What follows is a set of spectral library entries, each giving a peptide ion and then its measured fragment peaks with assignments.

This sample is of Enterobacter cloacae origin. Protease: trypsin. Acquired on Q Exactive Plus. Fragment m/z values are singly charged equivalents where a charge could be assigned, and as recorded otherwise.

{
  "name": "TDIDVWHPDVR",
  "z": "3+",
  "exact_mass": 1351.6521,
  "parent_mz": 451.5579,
  "peaks": [[101.071, 5], [110.072, 42, "imm(H)"], [120.081, 22], [127.087, 4], [129.066, 15], [129.103, 10], [130.087, 7], [136.076, 9], [141.066, 18], [143.119, 5], [145.097, 7], [147.113, 16], [157.134, 7], [158.093, 13, "y1-NH3"], [159.092, 32, "imm(W)"], [169.061, 24], [171.077, 26], [175.119, 13, "y1"], [186.088, 58], [187.108, 7], [189.087, 24, "a2"], [201.124, 19], [212.103, 7], [217.082, 26, "b2"], [229.118, 15], [240.098, 4], [251.150, 6], [254.149, 5], [257.125, 21], [257.160, 4, "y2-NH3"], [260.197, 23], [274.120, 22], [274.188, 100, "y2"], [296.151, 5], [320.135, 10], [324.146, 9], [325.187, 51], [328.187, 5, "internal-IDV"], [338.146, 57], [344.146, 13, "internal-DID"], [350.146, 4, "internal-HPD"], [369.192, 6], [387.203, 8], [389.215, 4, "y3"], [423.232, 8], [440.229, 5], [446.277, 11], [458.241, 5], [486.268, 63, "y4"], [533.309, 89], [538.239, 5, "internal-DVWH"], [623.327, 65, "y5"], [646.393, 37], [651.324, 4], [717.430, 60], [750.320, 7], [797.423, 6], [809.406, 43, "y6"], [831.472, 8], [863.405, 4], [908.477, 12, "y7"], [1023.497, 8, "y8"], [1023.505, 17], [1136.589, 8, "y9"]]
}
Assignment confidence: 0.99

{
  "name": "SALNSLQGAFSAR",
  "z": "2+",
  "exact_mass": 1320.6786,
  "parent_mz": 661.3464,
  "peaks": [[101.072, 9, "imm(Q)"], [102.056, 9], [110.072, 21], [120.081, 15, "imm(F)"], [127.087, 17], [129.103, 22], [131.082, 14, "a2"], [136.076, 36], [143.118, 5], [159.077, 26, "b2"], [159.092, 6], [171.077, 6], [173.129, 12, "internal-SL-CO"], [175.119, 37, "y1"], [183.113, 6, "internal-SL-H2O"], [183.150, 15], [189.087, 22], [197.129, 6], [201.124, 7, "internal-SL"], [202.083, 8, "internal-NS"], [211.145, 7], [217.082, 14], [227.139, 7], [228.135, 21, "internal-LN"], [240.171, 7], [254.150, 5, "b3-H2O"], [268.166, 7], [272.160, 14, "b3"], [297.155, 8, "internal-LNS-H2O"], [315.166, 13, "internal-LNS"], [333.189, 11, "y3"], [341.183, 6], [386.205, 5, "b4"], [421.187, 10], [438.198, 5], [455.225, 5, "b5-H2O"], [473.230, 6], [480.259, 18, "y4"], [520.255, 15], [551.295, 9, "y5"], [553.272, 14], [608.316, 82, "y6"], [610.358, 11], [649.297, 22], [657.368, 14], [666.359, 11], [719.347, 16, "y7-NH3"], [723.438, 8], [736.374, 100, "y7"], [764.324, 23], [777.365, 7], [826.442, 9], [849.459, 45, "y8"], [851.446, 6], [908.451, 10], [927.385, 17], [936.492, 55, "y9"], [1010.493, 6], [1033.508, 18, "y10-NH3"], [1041.425, 11], [1050.534, 58, "y10"], [1052.524, 5], [1065.573, 5], [1163.599, 7]]
}
Assignment confidence: 0.99